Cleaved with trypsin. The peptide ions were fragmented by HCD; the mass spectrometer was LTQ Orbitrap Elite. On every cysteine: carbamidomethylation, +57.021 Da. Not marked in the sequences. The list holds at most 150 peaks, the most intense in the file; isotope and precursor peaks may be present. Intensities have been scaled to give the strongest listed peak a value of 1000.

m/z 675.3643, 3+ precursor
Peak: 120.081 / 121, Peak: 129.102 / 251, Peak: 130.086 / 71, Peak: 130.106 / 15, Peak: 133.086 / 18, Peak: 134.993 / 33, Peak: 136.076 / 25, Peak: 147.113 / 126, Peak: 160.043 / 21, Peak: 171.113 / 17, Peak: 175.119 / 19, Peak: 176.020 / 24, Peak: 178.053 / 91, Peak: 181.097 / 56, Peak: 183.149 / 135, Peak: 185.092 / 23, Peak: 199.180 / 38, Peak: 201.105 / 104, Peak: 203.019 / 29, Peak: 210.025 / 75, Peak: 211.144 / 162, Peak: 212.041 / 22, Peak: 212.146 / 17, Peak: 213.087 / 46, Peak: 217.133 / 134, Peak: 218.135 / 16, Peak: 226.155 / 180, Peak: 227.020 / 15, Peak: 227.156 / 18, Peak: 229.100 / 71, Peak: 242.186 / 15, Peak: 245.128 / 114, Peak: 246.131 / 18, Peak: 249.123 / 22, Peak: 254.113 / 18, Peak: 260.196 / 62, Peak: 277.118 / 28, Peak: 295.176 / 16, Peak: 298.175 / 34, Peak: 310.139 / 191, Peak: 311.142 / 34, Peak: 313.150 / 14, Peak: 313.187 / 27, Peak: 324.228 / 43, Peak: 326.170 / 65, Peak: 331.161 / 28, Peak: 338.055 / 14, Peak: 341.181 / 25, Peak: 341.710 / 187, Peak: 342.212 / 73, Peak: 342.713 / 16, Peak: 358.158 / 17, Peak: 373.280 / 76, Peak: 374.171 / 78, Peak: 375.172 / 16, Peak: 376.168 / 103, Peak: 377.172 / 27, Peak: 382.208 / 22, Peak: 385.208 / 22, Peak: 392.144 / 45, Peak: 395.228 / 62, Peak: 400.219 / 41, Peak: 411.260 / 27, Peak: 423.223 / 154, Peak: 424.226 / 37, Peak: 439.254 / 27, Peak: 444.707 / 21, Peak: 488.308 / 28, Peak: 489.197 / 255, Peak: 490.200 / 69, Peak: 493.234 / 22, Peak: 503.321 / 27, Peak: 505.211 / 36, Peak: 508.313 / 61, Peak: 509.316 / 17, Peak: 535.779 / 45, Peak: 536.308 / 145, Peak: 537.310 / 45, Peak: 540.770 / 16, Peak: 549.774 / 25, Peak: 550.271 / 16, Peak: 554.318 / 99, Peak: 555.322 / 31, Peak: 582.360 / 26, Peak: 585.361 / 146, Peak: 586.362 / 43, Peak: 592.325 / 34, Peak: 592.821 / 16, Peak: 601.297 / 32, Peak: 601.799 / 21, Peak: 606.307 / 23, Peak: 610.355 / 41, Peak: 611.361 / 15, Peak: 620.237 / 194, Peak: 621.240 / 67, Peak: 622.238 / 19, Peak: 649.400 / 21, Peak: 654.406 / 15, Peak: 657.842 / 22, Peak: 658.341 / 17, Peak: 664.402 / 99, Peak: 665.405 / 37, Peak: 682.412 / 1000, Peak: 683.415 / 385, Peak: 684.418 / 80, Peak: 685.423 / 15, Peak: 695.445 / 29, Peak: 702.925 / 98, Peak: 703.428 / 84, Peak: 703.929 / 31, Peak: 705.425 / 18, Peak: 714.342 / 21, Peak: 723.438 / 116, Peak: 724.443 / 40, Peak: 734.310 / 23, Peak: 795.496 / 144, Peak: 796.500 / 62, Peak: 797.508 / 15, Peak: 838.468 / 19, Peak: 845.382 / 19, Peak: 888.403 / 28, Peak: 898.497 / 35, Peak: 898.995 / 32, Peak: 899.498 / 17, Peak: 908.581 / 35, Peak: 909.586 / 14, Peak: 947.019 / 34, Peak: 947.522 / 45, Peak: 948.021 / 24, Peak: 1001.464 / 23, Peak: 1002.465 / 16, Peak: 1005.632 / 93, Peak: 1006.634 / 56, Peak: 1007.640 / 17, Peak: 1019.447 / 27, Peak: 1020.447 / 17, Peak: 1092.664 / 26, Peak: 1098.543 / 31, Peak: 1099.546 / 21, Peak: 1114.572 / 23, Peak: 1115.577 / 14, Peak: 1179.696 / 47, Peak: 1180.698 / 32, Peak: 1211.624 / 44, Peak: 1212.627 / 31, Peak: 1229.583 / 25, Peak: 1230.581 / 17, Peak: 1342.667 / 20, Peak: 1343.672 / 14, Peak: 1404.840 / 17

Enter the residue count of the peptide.
Peptide length = 18 residues.

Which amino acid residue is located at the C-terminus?
It is lysine (K).

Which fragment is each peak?
147.11 = y1 +K, 260.20 = y2 +L, 373.28 = y3 +L, 488.31 = y4 +D, 585.36 = y5 +P, 682.41 = y6 +P, 341.71 = y6^2+, 795.50 = y7 +L, 908.58 = y8 +L, 1005.63 = y9 +P, 503.32 = y9^2+, 1092.66 = y10 +S, 1179.70 = y11 +S, 1404.84 = y13 +PK, 702.93 = y13^2+, 898.50 = y16^2+ +FED, 947.02 = y17^2+ +P, 229.10 = b2 +MP, 376.17 = b3 +F, 505.21 = b4 +E, 620.24 = b5 +D, 845.38 = b7 +PK, 1019.45 = b9 +SS, 1229.58 = b11 +PL, 1342.67 = b12 +L, 129.10 = y1-H2O, 130.09 = y1-NH3, 242.19 = y2-H2O, 664.40 = y6-H2O, 358.16 = b3-H2O, 201.11 = a2, 183.15 = internal PL-CO, 185.09 = internal SP, 211.14 = internal PL, 213.09 = internal DP, 217.13 = internal PF-CO, 226.16 = internal PK, 245.13 = internal PF, 249.12 = internal FE-CO, 277.12 = internal FE, 295.18 = internal PKS-H2O, 298.18 = internal SPL, 310.14 = internal PPD, 313.19 = internal PKS, 324.23 = internal PLL, 326.17 = internal PDL, 341.18 = internal DPK, 374.17 = internal PFE, 385.21 = internal SSPL, 392.14 = internal FED, 400.22 = internal PKSS, 411.26 = internal SPLL, 423.22 = internal LPPD, 439.25 = internal PDLL, 489.20 = internal PFED, 536.31 = internal PPDLL, 610.36 = internal PKSSPL, 714.34 = internal PFEDPK, 120.08 = F immonium, 130.11 = y1-H2O M+1, 212.15 = internal PL M+1, 218.14 = internal PF-CO M+1, 227.16 = internal PK M+1, 246.13 = internal PF M+1, 311.14 = internal PPD M+1, 342.21 = y6^2+ M+1, 342.71 = y6^2+ M+2, 375.17 = internal PFE M+1, 377.17 = b3 M+1, 424.23 = internal LPPD M+1, 490.20 = internal PFED M+1, 537.31 = internal PPDLL M+1, 586.36 = y5 M+1, 611.36 = internal PKSSPL M+1, 621.24 = b5 M+1, 622.24 = b5 M+2, 665.41 = y6-H2O M+1, 683.42 = y6 M+1, 684.42 = y6 M+2, 685.42 = y6 M+3, 703.43 = y13^2+ M+1, 703.93 = y13^2+ M+2, 796.50 = y7 M+1, 797.51 = y7 M+2, 899.00 = y16^2+ M+1, 899.50 = y16^2+ M+2, 909.59 = y8 M+1, 947.52 = y17^2+ M+1, 948.02 = y17^2+ M+2, 1006.63 = y9 M+1, 1007.64 = y9 M+2, 1020.45 = b9 M+1, 1180.70 = y11 M+1, 1230.58 = b11 M+1, 1343.67 = b12 M+1

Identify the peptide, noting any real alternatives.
{"MPFEDPKSSPLLPPDLLK": "almost certain, 99%"}